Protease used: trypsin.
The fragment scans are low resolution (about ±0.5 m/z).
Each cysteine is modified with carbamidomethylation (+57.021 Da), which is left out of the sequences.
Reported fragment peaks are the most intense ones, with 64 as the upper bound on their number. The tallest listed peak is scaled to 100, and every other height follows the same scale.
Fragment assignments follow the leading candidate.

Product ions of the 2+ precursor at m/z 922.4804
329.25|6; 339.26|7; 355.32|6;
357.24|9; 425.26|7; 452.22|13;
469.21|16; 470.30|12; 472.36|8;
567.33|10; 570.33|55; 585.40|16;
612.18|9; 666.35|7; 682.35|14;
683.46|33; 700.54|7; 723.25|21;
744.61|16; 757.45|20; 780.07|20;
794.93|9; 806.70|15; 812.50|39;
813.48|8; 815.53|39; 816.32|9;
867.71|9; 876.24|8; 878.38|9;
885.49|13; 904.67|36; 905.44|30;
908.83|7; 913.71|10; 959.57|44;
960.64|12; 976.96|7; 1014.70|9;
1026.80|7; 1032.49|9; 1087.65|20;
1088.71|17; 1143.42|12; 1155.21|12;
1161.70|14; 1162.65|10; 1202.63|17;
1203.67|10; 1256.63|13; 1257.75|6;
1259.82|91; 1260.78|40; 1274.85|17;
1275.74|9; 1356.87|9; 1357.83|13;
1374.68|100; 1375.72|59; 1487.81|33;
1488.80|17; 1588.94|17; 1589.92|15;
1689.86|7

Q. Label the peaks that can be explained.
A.
m/z 355.32: y3 +VTK[Label:13C(6)15N(2)]
m/z 469.21: y4 +N
m/z 570.33: y5 +T
m/z 683.46: y6 +I
m/z 812.50: y7 +E
m/z 959.57: y8 +F
m/z 1087.65: y9 +Q
m/z 1202.63: y10 +D
m/z 1259.82: y11 +G
m/z 1374.68: y12 +D
m/z 1487.81: y13 +L
m/z 744.61: y13 2+
m/z 780.07: y14 2+ +A
m/z 815.53: y15 2+ +A
m/z 357.24: b4
m/z 470.30: b5 +L
m/z 585.40: b6 +D
m/z 757.45: b8 +GD
m/z 885.49: b9 +Q
m/z 1032.49: b10 +F
m/z 1161.70: b11 +E
m/z 1588.94: b15
m/z 1689.86: b16 +T
m/z 666.35: y6-NH3
m/z 806.70: y15-H2O 2+
m/z 339.26: b4-H2O
m/z 567.33: b6-H2O
m/z 1256.63: b12-H2O
m/z 329.25: a4
m/z 452.22: y4-NH3 or b5-H2O
m/z 913.71: prec-H2O 2+
m/z 813.48: y7 13C
m/z 960.64: y8 13C
m/z 1162.65: b11 13C
m/z 1203.67: y10 13C
m/z 1260.78: y11 13C
m/z 1488.80: y13 13C
m/z 1589.92: b15 13C

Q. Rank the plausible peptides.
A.
#1 ITAALDGDQFEITNVTK[Label:13C(6)15N(2)] - confident